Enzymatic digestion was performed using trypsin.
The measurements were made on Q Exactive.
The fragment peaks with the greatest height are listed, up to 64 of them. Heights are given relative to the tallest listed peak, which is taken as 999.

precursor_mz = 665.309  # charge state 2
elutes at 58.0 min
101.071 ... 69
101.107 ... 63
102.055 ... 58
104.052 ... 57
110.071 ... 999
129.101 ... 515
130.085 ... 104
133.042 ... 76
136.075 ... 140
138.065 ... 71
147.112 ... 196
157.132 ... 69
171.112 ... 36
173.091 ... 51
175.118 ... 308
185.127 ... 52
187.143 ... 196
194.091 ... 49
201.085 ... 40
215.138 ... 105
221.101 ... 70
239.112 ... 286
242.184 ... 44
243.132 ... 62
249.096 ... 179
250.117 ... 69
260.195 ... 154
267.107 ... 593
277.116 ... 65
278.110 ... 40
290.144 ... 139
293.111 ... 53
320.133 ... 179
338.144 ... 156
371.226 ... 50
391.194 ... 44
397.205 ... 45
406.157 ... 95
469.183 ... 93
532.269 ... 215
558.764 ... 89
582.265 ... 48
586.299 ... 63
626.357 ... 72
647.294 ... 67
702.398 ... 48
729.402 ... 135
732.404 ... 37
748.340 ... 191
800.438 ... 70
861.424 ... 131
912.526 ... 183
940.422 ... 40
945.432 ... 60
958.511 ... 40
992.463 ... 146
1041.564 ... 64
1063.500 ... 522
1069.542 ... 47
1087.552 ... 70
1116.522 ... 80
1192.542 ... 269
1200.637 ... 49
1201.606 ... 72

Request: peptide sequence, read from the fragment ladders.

The neutral mass of the precursor (m/z 665.309, 2+) is 1328.603 Da.

In the y series, reading runs from the C-terminus and begins at water plus a proton (19.018):
y1 175.118: +156.100 = R
y2 290.144: +115.026 = D
y4 532.269: +242.125 = a gap (could be E + L/I, or K + N, in either order)
y5 647.294: +115.025 = D
y6 748.340: +101.046 = T
y7 861.424: +113.084 = L/I
y8 992.463: +131.039 = M
y9 1063.500: +71.037 = A
y10 1192.542: +129.042 = E
Spacing between the final y ion and MH+: 137.07 = H

b series, read from the N-terminus, beginning at a proton (1.007):
b2 267.107: +266.100 = a gap (could be E + H, in either order)
b3 338.144: +71.037 = A
b4 469.183: +131.039 = M
b5 582.265: +113.082 = L/I

So far the sequence reads HEAMLTD[242.125]DR, with masses in place of the unread parts. Read L as L or I.

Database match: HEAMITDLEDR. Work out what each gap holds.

242.125: LE, 242.127 by calculation
Total: 1328.603 Da calculated, 1328.603 Da from the precursor.

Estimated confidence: 0.99
Explained peaks:
immonium H	110.07
b2	267.11
y9	1063.50
y1	175.12
a2	239.11
y10	1192.54
y4	532.27
IT-CO internal	187.14
y6	748.34
b2-H2O	249.10
b3-H2O	320.13
b3	338.14
y8	992.46
y2	290.14
y7	861.42
IT internal	215.14
b4	469.18
y5	647.29
LE internal	243.13
immonium E	102.06
immonium M	104.05
EA-CO internal	173.09
b5	582.27
EA internal	201.09
Probable second peptide in the scan: KLEAANAELELK [z=2] - y1 147.11, b2 242.18, y2 260.20, b3 371.23, y6 702.40, y9 958.51, b10 1069.54, y10 1087.55, y11 1200.64